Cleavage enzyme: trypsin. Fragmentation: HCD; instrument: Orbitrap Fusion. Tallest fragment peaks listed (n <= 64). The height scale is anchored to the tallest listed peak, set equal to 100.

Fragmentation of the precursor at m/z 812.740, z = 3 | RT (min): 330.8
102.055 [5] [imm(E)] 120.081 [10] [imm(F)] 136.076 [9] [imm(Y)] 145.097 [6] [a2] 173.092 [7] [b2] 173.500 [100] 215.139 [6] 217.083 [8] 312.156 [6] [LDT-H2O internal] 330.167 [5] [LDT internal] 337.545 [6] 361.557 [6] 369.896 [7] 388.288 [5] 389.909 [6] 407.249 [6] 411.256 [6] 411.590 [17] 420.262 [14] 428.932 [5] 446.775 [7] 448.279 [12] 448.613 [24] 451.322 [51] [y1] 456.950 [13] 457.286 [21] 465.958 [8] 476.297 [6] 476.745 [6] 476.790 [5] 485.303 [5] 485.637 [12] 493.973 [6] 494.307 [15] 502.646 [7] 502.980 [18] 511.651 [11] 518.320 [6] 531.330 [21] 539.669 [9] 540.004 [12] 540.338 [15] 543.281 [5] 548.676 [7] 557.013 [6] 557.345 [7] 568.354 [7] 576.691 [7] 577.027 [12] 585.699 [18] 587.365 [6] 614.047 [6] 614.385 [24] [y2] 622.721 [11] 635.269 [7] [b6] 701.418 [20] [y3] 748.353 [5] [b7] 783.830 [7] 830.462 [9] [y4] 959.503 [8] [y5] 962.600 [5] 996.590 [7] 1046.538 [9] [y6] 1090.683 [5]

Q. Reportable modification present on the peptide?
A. Yes. On the peptide: a TMTpro tag on K19.

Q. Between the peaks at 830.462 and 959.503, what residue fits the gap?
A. The gap comes to 129.041. The residue that fits is glutamate (E), residue mass 129.043.

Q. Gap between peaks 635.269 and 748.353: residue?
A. Measured gap 113.084 versus residue mass 113.084: a match to leucine or isoleucine (L/I).

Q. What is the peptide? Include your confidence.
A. TAFDEAIAELDTLSEESYK(tmtpro)
Probability correct: 99%

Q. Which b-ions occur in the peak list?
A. b2, b6 and b7.

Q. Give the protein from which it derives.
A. 14-3-3 protein zeta/delta (Ywhaz, P63101), residues 194 to 212.